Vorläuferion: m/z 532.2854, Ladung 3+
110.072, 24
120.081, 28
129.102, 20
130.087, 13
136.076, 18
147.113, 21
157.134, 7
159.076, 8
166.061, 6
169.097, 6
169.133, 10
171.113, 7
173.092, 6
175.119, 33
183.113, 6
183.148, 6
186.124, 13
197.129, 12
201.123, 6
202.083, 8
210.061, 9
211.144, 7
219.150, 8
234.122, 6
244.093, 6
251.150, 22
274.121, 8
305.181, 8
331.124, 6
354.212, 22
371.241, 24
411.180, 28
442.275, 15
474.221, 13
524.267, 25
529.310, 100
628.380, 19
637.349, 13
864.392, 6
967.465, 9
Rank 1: IHC[+57.0215]LISNEVSAPVR
Match confidence: very high, 99%
Mods: carbamidomethylation on C3 | Mass error: +2.9 ppm | Matched intensity: 69% | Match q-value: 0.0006 | Organism: Caenorhabditis elegans | Stretches of unproven order: I1-H2, S6-E8, P12-V13
Assignments:
175.119: y1
371.241: y3
186.124: y3²⁺
442.275: y4
529.310: y5
628.380: y6
251.150: b2
411.180: b3
524.267: b4
637.349: b5
967.465: b8
354.212: y3-NH3
159.076: internal-SA
169.097: internal-AP
169.133: internal-PV-CO
183.113: internal-IS-H2O
197.129: internal-PV
201.123: internal-IS
202.083: internal-SN
244.093: internal-NE
274.121: internal-C[+57.0215]L
331.124: internal-SNE
110.072: Imm-H

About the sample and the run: Species listed for the study: Caenorhabditis elegans and Homo sapiens. Proteins were digested with trypsin. Spectra from Q Exactive HF, fragmentation method HCD.